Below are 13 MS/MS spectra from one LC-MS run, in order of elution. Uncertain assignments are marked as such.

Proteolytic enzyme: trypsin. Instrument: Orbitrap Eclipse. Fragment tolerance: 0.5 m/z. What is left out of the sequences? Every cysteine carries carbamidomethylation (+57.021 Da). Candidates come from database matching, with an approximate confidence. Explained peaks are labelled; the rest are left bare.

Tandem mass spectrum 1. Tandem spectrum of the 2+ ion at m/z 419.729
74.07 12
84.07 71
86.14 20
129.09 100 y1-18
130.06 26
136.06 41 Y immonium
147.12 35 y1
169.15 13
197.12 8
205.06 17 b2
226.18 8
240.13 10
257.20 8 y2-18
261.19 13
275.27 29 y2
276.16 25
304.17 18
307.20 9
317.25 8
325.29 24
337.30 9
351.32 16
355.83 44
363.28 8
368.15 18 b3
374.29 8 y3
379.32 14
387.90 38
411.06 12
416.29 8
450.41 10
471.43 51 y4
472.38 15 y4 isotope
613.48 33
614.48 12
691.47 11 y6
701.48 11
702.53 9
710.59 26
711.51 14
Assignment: M[Oxidation]GYPVKK (95%)
PTMs: oxidation on M1
Explained intensity: 39%
Order not fixed by the main ion series: none

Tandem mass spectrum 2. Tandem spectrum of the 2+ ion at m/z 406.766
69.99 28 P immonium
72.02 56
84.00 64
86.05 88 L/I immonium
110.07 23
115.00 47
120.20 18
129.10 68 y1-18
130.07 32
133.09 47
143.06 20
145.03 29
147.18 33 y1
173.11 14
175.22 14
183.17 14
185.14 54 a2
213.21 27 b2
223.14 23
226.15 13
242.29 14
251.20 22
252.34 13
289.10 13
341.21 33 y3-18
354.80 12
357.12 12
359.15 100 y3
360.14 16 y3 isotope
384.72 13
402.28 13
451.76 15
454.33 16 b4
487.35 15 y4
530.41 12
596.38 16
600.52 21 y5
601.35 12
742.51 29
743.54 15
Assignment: VILKPDK (85%)
PTMs: none
Explained intensity: 44%
Order not fixed by the main ion series: V1-I2, P5-D6

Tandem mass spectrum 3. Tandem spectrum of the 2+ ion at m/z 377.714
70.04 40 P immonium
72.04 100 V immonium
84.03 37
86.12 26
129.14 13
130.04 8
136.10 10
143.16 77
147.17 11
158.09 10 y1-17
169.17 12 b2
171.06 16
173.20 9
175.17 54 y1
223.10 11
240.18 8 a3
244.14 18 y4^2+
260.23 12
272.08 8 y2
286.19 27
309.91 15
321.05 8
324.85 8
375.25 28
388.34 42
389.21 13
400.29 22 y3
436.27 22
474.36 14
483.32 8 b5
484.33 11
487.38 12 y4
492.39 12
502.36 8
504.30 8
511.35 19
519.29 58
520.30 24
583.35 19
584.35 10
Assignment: APVSQPR (65%)

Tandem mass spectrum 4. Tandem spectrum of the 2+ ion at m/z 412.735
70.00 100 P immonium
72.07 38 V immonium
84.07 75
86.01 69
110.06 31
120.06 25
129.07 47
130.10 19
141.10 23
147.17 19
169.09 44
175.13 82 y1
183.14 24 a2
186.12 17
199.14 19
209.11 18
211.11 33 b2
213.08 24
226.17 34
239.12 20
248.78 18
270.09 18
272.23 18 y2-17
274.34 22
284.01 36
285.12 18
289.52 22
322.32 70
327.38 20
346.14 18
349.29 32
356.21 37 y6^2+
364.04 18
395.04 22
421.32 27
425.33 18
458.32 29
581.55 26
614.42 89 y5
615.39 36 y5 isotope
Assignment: LPPEVNR (45%) / PLPPASSR (5%)

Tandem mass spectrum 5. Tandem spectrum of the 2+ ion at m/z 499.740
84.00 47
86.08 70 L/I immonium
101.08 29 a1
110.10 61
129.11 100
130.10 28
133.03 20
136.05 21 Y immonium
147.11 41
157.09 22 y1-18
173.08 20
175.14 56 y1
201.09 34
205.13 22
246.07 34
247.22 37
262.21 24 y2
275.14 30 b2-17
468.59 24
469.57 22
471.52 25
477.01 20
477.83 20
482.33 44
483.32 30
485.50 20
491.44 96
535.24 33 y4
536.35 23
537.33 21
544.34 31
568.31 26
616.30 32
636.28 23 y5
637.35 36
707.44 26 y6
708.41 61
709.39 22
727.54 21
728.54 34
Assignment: QYATCLSR (90%)
PTMs: only the fixed ones
Explained intensity: 24%
Order not fixed by the main ion series: Q1-Y2, C5-L6

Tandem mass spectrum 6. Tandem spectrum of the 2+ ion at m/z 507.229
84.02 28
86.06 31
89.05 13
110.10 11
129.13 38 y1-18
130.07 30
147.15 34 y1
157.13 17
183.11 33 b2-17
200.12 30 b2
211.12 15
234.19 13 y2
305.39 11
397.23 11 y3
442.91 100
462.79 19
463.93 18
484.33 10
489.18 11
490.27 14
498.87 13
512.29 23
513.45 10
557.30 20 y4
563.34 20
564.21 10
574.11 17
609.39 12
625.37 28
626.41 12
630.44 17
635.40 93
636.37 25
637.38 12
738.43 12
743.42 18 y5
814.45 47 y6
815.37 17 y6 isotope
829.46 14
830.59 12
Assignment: AQAWCYSK (98%)
PTMs: only the fixed ones
Explained intensity: 29%
Order not fixed by the main ion series: A1-Q2

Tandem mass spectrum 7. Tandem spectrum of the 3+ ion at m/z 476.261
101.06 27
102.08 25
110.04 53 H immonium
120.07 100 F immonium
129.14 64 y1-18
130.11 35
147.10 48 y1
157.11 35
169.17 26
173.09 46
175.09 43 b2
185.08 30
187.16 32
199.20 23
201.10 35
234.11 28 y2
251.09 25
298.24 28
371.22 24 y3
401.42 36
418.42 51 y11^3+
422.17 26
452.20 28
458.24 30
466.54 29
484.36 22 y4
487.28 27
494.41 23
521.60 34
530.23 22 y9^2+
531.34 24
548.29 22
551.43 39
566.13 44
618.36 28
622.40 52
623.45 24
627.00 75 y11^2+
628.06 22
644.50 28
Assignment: SSPPVQFSLLHSK (90%)
PTMs: none
Explained intensity: 38%
Order not fixed by the main ion series: V5-L9

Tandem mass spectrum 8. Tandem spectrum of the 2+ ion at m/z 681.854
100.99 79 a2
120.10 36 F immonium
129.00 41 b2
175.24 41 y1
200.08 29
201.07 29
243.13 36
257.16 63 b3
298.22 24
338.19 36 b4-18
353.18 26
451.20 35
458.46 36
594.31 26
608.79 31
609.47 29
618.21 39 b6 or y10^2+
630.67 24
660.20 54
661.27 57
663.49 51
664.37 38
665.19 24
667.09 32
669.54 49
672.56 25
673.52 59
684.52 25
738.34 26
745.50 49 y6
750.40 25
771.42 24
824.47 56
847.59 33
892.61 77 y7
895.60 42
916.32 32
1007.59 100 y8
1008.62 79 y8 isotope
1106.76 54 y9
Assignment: GAQVDFSQELIR (90%)
PTMs: none
Explained intensity: 42%
Order not fixed by the main ion series: G1-A2, S7-I11

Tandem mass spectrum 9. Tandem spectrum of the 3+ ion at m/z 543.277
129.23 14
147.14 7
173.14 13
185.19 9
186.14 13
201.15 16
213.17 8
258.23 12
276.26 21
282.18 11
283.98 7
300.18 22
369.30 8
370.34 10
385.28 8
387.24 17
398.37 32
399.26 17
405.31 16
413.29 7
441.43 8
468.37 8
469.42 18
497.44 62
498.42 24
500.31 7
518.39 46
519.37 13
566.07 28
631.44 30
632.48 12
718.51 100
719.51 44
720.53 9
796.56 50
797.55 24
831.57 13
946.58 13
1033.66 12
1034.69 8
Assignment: unknown

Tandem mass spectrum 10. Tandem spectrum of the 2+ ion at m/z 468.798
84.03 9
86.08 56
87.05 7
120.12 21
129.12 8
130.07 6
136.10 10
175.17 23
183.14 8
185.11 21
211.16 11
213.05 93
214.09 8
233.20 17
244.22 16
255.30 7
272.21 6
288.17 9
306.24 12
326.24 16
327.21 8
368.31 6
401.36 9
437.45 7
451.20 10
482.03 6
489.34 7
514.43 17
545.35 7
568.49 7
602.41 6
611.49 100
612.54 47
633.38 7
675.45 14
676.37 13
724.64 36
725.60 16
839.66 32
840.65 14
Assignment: not identified

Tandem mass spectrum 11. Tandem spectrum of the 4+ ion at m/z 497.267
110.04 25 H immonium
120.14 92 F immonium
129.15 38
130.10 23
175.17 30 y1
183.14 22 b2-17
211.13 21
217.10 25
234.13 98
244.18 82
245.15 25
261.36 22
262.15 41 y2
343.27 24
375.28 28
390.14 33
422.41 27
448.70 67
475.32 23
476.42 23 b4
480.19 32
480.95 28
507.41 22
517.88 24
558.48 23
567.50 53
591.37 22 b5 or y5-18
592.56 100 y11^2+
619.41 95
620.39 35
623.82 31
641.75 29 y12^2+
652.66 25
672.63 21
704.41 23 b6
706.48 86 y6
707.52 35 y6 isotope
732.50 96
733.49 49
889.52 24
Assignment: AKEM[Oxidation]DLVGLGLHPLFSSR (95%)
PTMs: oxidation on M4
Explained intensity: 33%
Order not fixed by the main ion series: A1-M4, D5-L6, G8-H12, P13-S16

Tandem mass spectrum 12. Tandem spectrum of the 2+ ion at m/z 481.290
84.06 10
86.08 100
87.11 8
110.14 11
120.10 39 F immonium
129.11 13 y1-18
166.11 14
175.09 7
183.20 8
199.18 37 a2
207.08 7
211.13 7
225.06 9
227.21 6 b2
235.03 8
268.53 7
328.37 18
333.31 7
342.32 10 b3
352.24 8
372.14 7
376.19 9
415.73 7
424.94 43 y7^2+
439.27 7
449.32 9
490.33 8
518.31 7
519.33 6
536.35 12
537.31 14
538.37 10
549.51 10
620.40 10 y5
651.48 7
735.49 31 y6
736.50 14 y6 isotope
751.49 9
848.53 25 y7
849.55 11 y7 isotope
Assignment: LLDFLNVK (25%)

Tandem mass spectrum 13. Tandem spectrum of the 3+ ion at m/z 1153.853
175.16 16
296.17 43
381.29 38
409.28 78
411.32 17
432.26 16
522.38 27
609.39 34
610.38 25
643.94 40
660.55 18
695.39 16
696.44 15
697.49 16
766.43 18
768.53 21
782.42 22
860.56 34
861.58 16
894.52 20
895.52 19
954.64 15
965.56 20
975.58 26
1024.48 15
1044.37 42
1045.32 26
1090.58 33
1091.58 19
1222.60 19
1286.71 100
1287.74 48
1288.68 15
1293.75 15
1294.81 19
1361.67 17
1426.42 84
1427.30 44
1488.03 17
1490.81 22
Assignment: unassigned